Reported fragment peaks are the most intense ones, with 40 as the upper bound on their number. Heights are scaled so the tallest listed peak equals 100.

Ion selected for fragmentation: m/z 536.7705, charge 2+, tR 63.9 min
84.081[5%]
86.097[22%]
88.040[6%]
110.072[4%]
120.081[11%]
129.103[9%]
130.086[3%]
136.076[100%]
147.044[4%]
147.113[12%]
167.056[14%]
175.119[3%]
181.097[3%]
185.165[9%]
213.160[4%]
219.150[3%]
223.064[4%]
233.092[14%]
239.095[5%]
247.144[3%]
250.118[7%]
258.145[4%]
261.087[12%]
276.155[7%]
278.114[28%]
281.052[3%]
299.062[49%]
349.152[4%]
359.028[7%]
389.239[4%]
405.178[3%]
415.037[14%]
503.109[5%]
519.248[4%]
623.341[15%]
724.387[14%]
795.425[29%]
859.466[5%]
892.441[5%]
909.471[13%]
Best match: YNATSFLEK
Conf.: 99%
Modifications: none
Elemental formula: C49H73N11O16
Calculated mass: 1071.5237 Da
Intensity explained: 65%
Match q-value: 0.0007
From protein: Myosin-3 (WBGene00094650, A0A2A6C1A8)
Residues: 590-598
Taxon: Pristionchus pacificus
Residues whose order the peaks leave open: S5-F6
Interpreted peaks: Imm-Y (136.076) | y7 (795.425) | b2 (278.114) | Imm-L/I (86.097) | y5 (623.341) | y6 (724.387) | y8 (909.471) | b2-NH3 (261.087) | y1 (147.113) | Imm-F (120.081) | y1-H2O (129.103) | a2 (250.118) | y2 (276.155) | Imm-K-NH3 (84.081) | y8-NH3 (892.441) | b3 (349.152) | y2-H2O (258.145) | y3 (389.239) | y1-NH3 (130.086)

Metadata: Species in the dataset: Caenorhabditis briggsae and Pristionchus pacificus. The study tests whether the nematode GTSF-1 binds the RNA-dependent RNA polymerase RRF-3, rather than PIWI, across nematode species, and maps the binding domain. Immunoprecipitation with mass spectrometry of GTSF-1 from gravid adult lysates of C. briggsae and P. pacificus was compared with rabbit IgG control pull-downs or gtsf-1 deletion animals, with 4 biological replicates. Conditions of this sample: material: whole animals (gravid adults); genotype: wild type; treatment: IgG control (rabbit IgG); time: adult; extract: immunoprecipitation. The protein sample was treated with trypsin for digestion. Fragmentation was carried out by HCD, with Q Exactive Plus as the instrument.